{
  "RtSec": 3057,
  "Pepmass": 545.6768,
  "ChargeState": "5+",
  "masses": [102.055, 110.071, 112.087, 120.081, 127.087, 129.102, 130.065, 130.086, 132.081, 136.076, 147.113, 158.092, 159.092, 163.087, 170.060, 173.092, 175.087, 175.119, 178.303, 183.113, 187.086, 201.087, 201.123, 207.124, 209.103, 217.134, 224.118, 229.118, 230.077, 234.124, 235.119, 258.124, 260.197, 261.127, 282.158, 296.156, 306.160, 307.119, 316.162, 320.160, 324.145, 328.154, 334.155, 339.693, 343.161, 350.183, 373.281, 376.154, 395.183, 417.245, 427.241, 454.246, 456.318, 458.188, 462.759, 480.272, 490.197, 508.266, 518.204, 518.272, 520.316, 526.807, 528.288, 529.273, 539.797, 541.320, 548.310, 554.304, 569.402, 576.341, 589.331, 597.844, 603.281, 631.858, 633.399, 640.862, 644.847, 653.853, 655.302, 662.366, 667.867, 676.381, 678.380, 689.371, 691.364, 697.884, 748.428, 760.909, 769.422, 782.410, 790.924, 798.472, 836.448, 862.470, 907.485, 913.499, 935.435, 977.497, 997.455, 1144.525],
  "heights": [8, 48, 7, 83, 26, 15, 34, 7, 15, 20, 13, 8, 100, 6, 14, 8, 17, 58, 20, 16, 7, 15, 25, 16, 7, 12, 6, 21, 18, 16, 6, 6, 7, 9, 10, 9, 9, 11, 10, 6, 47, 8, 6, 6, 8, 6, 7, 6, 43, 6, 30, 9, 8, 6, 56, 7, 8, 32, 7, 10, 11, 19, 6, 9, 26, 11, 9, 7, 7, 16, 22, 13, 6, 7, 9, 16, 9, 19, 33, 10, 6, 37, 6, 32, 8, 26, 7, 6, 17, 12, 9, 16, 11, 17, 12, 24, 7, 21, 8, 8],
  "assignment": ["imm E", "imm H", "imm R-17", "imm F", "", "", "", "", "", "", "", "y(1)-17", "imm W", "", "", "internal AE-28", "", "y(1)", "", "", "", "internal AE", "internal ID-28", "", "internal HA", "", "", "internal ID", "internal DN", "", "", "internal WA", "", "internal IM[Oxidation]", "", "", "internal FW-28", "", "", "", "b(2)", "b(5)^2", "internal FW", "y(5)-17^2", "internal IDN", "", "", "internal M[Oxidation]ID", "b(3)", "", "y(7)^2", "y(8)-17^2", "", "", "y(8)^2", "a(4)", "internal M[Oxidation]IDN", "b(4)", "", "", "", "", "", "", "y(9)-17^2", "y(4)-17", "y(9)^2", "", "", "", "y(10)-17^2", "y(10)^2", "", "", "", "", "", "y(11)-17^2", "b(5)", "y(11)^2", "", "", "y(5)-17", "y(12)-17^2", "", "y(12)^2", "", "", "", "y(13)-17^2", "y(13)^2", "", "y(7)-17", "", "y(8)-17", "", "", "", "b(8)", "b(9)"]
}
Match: WHAIM[Oxidation]IDNFWAEVK[Carbamyl]AGTHNIRR (0.75)
Measured neutral mass: 2723.348 Da

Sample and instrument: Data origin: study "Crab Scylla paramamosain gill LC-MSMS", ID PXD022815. The sample was prepared from Scylla paramamosain. Protein digestion was performed with trypsin. Spectra from Orbitrap Fusion Lumos, fragmentation method HCD.